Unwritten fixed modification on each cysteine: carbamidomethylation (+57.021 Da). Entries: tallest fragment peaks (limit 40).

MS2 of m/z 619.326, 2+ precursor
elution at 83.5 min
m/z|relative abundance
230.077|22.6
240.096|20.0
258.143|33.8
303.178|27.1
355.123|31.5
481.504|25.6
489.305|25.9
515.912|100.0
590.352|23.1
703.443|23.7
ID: QQDYLTTIQK
Est. probability: 90%
Alternatives: none in contention
Modified residues: none
Molecular formula: C54H88N14O19
Monoisotopic mass: 1236.6350 Da
Explained intensity: 47%
Bonds covered: 3 of 9
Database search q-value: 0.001
Taxon: Pseudomonas aeruginosa
Observed mass: 1236.637 Da
Stretches of unproven order: Q1-Y4, T7-K10
Identified fragments:
b2-NH3: 240.096
y2-NH3: 258.143
b3-NH3: 355.123
y4: 489.305
y5: 590.352
y6: 703.443

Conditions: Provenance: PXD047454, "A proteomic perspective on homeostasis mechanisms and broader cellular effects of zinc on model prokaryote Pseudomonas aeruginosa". Sample organism: Pseudomonas aeruginosa PAO1. Sample details: material: cells; medium: M9 minimal medium; time: 16 h (mid-log phase). Enzyme used for proteolysis: trypsin. Instrument = Q Exactive.